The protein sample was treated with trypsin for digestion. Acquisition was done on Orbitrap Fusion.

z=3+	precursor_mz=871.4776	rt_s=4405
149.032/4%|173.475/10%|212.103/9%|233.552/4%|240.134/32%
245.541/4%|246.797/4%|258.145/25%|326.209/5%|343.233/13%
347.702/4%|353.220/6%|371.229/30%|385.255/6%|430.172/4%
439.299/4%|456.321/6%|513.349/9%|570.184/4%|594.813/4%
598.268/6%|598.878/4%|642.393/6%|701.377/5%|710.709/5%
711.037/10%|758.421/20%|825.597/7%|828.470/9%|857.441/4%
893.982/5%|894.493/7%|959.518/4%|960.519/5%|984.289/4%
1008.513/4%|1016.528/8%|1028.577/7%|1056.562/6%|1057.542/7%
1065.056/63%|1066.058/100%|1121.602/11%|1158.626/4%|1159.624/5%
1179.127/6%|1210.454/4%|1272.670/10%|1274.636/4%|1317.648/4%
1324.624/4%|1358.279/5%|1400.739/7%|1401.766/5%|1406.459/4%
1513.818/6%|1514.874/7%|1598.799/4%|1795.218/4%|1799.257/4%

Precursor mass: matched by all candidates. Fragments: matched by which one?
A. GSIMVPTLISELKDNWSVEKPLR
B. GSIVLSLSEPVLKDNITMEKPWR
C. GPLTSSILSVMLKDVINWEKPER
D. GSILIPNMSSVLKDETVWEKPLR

Select D (GSILIPNMSSVLKDETVWEKPLR).

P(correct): 99%
Assignments: 212.10 [internal PN]; 240.13 [b3-H2O]; 258.15 [b3]; 343.23 [a4]; 353.22 [b4-H2O]; 371.23 [b4]; 385.26 [y3]; 430.17 [internal PNMS]; 513.35 [y4]; 642.39 [y5]; 828.47 [y6]; 893.98 [y15²⁺]; 1016.53 [y17²⁺]; 1028.58 [y8]; 1065.06 [y18²⁺]; 1121.60 [y19²⁺]; 1400.74 [y11]